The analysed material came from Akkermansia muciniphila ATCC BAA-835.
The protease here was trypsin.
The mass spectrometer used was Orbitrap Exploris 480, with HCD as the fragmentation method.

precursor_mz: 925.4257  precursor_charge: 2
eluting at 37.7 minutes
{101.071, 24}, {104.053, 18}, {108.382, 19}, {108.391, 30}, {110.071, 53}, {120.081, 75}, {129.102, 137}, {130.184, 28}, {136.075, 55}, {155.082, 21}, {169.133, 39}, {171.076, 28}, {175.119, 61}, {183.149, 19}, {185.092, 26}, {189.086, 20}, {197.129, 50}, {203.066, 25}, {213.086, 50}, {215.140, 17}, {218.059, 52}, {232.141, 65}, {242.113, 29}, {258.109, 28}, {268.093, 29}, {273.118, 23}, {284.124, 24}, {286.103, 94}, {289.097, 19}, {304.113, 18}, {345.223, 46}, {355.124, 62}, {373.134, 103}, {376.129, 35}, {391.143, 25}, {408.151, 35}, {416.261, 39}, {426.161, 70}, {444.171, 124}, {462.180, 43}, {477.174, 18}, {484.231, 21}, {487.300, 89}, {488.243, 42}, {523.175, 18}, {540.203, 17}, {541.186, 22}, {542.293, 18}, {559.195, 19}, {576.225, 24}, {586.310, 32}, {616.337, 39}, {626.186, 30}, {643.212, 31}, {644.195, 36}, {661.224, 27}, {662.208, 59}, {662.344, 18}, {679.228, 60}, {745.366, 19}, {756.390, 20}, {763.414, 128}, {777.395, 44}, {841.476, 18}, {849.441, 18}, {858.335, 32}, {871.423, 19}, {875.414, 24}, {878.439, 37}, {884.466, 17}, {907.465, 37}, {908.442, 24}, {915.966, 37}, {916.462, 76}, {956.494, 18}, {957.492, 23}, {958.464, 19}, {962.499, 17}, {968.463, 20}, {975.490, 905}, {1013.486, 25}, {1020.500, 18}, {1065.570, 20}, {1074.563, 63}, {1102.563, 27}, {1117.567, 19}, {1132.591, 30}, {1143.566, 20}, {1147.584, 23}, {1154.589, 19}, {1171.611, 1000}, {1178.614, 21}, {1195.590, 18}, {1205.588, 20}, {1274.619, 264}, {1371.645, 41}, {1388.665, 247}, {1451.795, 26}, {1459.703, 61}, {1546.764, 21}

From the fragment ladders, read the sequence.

Since the precursor at m/z 925.4257 has charge 2+, its neutral mass is 1848.837 Da.

y fragments, read from the C-terminus, starting with one water and one proton (19.018):
y1 175.119: +156.101 = R
y2 232.141: +57.022 = G
y3 345.223: +113.082 = L/I
y4 416.261: +71.038 = A
y5 487.300: +71.039 = A
y6 616.337: +129.037 = E
y7 763.414: +147.077 = F
y8 878.439: +115.025 = D
y9 975.490: +97.051 = P
y10 1074.563: +99.073 = V
y11 1171.611: +97.048 = P
y12 1274.619: +103.008 = C
y13 1388.665: +114.046 = N
y14 1459.703: +71.038 = A
Step from the final y ion to the whole peptide (MH+): 390.14 = residues not identified by this step

The b series goes from the N-terminus, and its starting value is a proton (1.007):
b2 203.066: +202.059 = tentatively A + M, or C + V, or D + S, order unknown
b3 304.113: +101.047 = T
b4 391.143: +87.030 = S
b5 462.180: +71.037 = A
b6 576.225: +114.045 = N
b7 679.228: +103.003 = C

From these steps alone: [202.059]TSANCPVPDFEAALGR. Any L could be I.

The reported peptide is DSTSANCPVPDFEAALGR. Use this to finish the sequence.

202.059: DS, 202.059 by calculation
Whole peptide: calculated 1848.831 Da, measured 1848.837.

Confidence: very strong
Assignments: 120.08 (F immonium); 169.13 (internal PV-CO); 171.08 (internal ST-H2O); 175.12 (y1); 185.09 (internal PD-CO); 189.09 (internal ST); 197.13 (internal PV); 203.07 (b2); 213.09 (internal PD); 218.06 (internal NC); 232.14 (y2); 273.12 (internal SAN); 286.10 (b3-H2O); 289.10 (internal ANC); 304.11 (b3); 345.22 (y3); 373.13 (b4-H2O); 376.13 (internal SANC); 391.14 (b4); 416.26 (y4); 444.17 (b5-H2O); 462.18 (b5); 487.30 (y5); 488.24 (y9++); 559.20 (b6-NH3); 576.23 (b6); 586.31 (y11++); 616.34 (y6); 661.22 (b7-H2O); 662.21 (b7-NH3); 679.23 (b7); 763.41 (y7); 858.34 (b9-NH3); 878.44 (y8); 957.49 (y9-H2O); 958.46 (y9-NH3); 975.49 (y9); 1074.56 (y10); 1154.59 (y11-NH3); 1171.61 (y11); 1274.62 (y12); 1371.65 (y13-NH3); 1388.67 (y13); 1459.70 (y14)